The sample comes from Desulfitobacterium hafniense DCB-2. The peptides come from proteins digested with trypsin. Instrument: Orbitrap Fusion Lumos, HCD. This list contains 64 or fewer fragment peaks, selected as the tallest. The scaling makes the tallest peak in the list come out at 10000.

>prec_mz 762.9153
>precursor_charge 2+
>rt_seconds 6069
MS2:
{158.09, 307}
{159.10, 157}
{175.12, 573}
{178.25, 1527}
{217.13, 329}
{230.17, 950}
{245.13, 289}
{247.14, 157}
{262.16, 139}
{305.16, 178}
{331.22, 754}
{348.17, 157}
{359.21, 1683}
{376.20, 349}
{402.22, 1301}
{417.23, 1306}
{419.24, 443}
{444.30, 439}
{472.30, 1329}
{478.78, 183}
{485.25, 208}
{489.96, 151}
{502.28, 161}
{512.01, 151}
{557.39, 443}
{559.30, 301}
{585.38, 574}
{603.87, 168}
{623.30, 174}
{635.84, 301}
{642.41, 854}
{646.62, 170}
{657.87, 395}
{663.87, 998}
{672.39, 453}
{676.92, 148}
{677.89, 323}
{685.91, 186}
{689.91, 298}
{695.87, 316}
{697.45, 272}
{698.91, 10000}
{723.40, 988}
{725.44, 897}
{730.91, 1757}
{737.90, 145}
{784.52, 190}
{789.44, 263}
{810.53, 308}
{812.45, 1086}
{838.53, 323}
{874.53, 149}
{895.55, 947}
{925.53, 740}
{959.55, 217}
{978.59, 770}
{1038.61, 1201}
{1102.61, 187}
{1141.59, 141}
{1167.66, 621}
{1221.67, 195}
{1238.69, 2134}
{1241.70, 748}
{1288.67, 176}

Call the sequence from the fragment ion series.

Neutral precursor mass: 1523.816 Da, from m/z 762.9153 at charge 2+.

y ladder, read from the C-terminal end, beginning with water plus a proton (19.018):
y1 175.12: +156.10 = R
y3 419.24: +244.12 = a gap (could be F + P, or L/I + M, in either order)
y5 623.30: +204.06 = a gap (could be G + M(+15.99), in either order)
Last y -> MH+ (whole peptide): 901.52 = a gap, left open

From the N-terminus, the b series, with one proton (1.007) as its origin:
b1 359.21: +358.20 = E with the terminal +229.16
b2 472.30: +113.09 = L/I
b3 585.38: +113.08 = L/I
b4 642.41: +57.03 = G
b5 789.44: +147.03 = M(+15.99)
b7 959.55: +170.11 = a gap (could be A + V, or G + L/I, in either order)

Given the precursor mass, the b ion at 789.44 and the y ion at 623.30 break bonds that are 113.09 apart: L/I
Given the precursor mass, the b ion at 959.55 and the y ion at 623.30 break bonds that are 57.02 apart: G
Given the precursor mass, the b ion at 959.55 and the y ion at 419.24 break bonds that are 147.04 apart: M(+15.99)

Combined: [+229.1629]-ELLGM[+15.9949]LGM[+15.9949]{244.12}R. These steps give only the mass of each gap. L is written for L/I.

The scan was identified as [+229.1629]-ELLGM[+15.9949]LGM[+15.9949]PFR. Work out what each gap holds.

Gap 244.12 -> PF (244.121)
Its calculated mass is 1523.804 Da, and the precursor gives 1523.816.

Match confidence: 99%
Assignments: 730.91 is prec-CH4SO 2+, 359.21 is b1, 472.30 is b2, 402.22 is y3-NH3, 230.17 is cleaved tag, 895.55 is b7-CH4SO, 725.44 is b5-CH4SO, 642.41 is b4, 331.22 is a1, 585.38 is b3, 175.12 is y1, 672.39 is y6-CH4SO, 419.24 is y3, 557.39 is a3, 444.30 is a2, 838.53 is b6-CH4SO, 158.09 is y1-NH3, 559.30 is y5-CH4SO, 789.44 is b5, 959.55 is b7, 1102.61 is y10-CH4SO, 305.16 is y2-NH3, 623.30 is y5, 502.28 is y4-CH4SO